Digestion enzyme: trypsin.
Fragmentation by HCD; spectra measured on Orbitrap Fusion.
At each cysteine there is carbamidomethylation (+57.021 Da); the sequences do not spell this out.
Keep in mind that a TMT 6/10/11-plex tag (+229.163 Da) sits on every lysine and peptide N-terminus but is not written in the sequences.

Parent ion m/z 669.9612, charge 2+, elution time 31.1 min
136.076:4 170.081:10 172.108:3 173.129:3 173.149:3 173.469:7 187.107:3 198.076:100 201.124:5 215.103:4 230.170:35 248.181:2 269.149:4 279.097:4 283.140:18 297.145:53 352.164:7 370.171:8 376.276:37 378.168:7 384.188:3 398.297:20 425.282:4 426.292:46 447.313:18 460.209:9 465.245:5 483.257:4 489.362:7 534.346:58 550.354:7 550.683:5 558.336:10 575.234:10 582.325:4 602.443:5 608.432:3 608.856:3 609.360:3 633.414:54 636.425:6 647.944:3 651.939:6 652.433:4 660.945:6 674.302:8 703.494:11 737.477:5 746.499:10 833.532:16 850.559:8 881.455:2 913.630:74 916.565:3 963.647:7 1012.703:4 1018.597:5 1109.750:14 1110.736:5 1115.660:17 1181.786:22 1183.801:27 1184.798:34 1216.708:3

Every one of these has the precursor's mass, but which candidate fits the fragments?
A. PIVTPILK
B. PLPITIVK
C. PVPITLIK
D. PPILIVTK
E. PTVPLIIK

Choose C, PVPITLIK.

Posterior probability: 0.99
Peak labels: y1 (376.276), y2 (489.362), y3 (602.443), y4 (703.494), y6 (913.630), y7 (1012.703), b2 (426.292), b4 (636.425), b5 (737.477), b6 (850.559), b7 (963.647), a2 (398.297), a4 (608.432), whole tag (230.170)